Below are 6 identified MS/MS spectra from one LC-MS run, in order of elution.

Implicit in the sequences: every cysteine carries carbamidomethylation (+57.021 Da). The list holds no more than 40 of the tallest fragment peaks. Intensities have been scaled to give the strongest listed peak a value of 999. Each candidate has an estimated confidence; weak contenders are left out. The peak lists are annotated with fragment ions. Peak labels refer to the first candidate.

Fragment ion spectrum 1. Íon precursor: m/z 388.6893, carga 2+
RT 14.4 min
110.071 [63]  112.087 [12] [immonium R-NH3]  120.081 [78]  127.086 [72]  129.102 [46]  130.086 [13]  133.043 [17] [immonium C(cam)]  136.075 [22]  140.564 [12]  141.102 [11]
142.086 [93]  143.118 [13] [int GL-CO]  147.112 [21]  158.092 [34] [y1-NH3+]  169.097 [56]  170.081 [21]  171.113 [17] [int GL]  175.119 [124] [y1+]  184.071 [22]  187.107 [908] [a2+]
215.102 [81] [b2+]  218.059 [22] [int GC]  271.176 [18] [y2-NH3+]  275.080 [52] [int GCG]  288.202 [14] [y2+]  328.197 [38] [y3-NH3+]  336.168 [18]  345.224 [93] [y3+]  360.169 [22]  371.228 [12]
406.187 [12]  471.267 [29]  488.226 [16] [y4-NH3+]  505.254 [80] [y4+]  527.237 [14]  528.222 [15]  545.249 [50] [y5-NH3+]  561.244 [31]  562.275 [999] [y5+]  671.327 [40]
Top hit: DVGCGLR
ID confidence: 99%
Elemental formula: C30H53N11O11S
Calculated monoisotopic mass: 775.3647 Da
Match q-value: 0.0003
Source protein: Probable E3 ubiquitin-protein ligase HERC4 (HERC4, Q5GLZ8)

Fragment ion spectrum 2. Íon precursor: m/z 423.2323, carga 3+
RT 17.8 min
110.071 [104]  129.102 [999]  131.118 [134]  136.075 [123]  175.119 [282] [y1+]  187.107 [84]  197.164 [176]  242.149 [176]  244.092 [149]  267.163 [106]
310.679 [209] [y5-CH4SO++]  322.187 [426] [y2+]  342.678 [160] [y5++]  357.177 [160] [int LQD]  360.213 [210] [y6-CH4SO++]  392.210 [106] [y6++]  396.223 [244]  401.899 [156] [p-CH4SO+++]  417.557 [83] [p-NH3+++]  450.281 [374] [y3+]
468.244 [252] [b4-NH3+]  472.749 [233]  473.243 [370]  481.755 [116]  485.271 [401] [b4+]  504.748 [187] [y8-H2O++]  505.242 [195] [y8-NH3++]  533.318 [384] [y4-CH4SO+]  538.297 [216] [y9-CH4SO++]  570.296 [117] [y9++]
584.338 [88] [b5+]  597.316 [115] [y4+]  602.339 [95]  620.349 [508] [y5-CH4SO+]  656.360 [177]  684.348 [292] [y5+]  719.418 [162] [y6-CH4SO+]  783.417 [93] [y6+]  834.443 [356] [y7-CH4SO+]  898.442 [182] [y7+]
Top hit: KLQDVSM[+15.9949]KFR
ID confidence: 99%
Elemental formula: C55H94N16O16S
Calculated monoisotopic mass: 1266.6754 Da
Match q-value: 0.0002
Source protein: Dystrophin (DMD, P11532)

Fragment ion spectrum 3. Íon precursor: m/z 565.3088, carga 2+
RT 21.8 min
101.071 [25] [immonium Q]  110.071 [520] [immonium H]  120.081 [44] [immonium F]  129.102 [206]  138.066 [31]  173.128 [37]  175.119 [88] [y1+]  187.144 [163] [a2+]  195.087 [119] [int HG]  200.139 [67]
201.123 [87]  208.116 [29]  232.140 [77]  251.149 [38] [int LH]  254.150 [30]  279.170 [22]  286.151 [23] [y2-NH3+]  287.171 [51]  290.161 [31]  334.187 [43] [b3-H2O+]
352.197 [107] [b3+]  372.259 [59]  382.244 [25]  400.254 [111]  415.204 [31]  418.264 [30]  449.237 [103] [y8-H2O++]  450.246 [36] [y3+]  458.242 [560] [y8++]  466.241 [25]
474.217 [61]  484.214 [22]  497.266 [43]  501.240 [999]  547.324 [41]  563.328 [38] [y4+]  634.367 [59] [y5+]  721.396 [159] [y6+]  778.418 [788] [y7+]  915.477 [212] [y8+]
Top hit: TLHGSALFQR
ID confidence: 99%
Elemental formula: C50H80N16O14
Calculated monoisotopic mass: 1128.6040 Da
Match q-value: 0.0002
Source protein: Polyribonucleotide nucleotidyltransferase 1, mitochondrial (PNPT1, Q8TCS8)

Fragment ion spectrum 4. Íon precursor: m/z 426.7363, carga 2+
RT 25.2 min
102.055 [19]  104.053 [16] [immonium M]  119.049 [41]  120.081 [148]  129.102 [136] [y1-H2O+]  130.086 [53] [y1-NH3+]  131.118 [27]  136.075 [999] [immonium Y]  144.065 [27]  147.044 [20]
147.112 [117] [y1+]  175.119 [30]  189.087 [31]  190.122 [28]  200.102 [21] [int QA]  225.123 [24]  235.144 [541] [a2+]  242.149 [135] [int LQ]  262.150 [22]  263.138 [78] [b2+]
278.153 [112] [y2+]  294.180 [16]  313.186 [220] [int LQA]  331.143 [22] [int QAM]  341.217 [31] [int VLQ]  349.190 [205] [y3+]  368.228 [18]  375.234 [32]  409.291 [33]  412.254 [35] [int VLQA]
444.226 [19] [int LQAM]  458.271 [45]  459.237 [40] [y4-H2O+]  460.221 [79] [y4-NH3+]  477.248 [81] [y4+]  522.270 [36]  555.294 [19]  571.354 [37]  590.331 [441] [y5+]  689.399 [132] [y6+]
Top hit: YVLQAMK
ID confidence: 99%
Elemental formula: C39H65N9O10S
Calculated monoisotopic mass: 851.4575 Da
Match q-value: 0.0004
Source protein: Mitochondrial import inner membrane translocase subunit TIM14 (DNAJC19, Q96DA6)

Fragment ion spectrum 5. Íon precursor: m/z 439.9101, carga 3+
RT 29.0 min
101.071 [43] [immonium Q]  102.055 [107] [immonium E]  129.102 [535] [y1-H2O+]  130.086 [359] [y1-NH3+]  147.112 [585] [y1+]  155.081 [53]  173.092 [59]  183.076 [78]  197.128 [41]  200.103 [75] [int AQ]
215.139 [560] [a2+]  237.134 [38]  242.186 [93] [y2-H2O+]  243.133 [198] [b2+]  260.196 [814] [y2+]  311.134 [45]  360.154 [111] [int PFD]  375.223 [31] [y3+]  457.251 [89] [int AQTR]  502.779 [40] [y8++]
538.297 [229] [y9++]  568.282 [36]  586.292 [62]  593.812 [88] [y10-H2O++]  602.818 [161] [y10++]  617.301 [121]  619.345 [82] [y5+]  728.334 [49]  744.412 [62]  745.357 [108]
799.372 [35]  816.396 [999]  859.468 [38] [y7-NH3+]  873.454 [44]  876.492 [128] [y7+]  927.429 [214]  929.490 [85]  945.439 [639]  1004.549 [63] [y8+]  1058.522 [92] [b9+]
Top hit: LEAQTRPFDLK
ID confidence: 99%
Elemental formula: C59H96N16O18
Calculated monoisotopic mass: 1316.7089 Da
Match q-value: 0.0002
Source protein: Myosin-7 (MYH7, P12883)

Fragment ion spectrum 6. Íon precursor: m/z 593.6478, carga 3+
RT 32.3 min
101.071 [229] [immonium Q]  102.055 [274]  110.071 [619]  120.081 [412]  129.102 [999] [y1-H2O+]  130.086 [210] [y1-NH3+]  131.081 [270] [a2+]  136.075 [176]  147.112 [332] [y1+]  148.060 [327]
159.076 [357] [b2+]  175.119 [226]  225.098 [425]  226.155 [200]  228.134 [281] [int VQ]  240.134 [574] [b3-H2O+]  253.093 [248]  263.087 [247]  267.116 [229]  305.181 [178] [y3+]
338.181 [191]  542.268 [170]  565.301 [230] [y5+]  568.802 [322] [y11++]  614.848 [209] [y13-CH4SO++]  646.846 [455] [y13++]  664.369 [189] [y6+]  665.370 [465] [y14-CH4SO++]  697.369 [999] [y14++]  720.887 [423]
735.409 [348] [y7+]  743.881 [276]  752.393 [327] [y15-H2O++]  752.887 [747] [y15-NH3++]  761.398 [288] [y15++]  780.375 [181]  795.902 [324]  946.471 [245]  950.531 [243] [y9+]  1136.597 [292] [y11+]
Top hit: GTVQTGVDASKAVLM[+15.9949]GTK
ID confidence: 99%
Elemental formula: C74H131N21O27S
Calculated monoisotopic mass: 1777.9244 Da
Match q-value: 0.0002
Source protein: Perilipin-4 (PLIN4, Q96Q06)

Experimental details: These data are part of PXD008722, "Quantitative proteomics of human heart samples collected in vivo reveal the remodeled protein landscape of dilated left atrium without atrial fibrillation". Sample species: Homo sapiens. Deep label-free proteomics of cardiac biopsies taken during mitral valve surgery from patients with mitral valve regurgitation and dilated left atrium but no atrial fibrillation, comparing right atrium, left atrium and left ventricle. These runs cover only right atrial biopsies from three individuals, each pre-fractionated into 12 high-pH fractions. Sample details: material: right atrium biopsy; clinical group: mitral valve regurgitation; fraction: 12. Proteolytic enzyme: trypsin. For these measurements the instrument was Q Exactive and fragmentation was done by HCD.